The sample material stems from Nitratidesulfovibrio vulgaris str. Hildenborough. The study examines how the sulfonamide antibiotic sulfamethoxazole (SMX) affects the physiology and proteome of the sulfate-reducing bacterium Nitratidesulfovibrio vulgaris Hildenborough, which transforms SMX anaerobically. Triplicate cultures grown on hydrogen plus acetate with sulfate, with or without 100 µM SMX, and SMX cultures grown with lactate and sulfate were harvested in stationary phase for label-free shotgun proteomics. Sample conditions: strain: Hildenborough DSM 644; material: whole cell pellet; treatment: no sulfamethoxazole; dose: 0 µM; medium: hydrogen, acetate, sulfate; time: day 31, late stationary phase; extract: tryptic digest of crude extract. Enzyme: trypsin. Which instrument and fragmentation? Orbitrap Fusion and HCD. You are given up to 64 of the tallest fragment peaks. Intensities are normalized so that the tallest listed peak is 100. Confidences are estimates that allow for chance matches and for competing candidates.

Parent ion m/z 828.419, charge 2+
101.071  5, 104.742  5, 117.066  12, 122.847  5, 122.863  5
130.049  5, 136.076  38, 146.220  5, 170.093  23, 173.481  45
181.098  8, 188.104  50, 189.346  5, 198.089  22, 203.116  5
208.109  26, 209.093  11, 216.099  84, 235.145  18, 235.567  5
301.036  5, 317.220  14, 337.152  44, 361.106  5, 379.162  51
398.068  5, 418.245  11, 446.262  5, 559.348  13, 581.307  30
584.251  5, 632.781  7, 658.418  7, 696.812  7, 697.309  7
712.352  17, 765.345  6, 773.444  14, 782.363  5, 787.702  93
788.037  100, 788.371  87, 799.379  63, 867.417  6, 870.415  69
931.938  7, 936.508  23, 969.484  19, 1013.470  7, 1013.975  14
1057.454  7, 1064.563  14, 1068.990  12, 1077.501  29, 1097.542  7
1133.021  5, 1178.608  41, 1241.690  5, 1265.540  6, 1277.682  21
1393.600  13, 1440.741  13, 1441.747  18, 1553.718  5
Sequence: [+57.0215]-SAYVNQYDVLEGIK [leaning]
Fragment assignments: 317.220 -> y3, 446.262 -> y4, 559.348 -> y5, 658.418 -> y6, 773.444 -> y7, 936.508 -> y8, 1064.563 -> y9, 1178.608 -> y10, 1277.682 -> y11, 1440.741 -> y12, 216.099 -> b2, 379.162 -> b3, 198.089 -> b2-H2O, 117.066 -> a1, 188.104 -> a2, 101.071 -> imm. Q, 136.076 -> imm. Y, 1441.747 -> y12 13C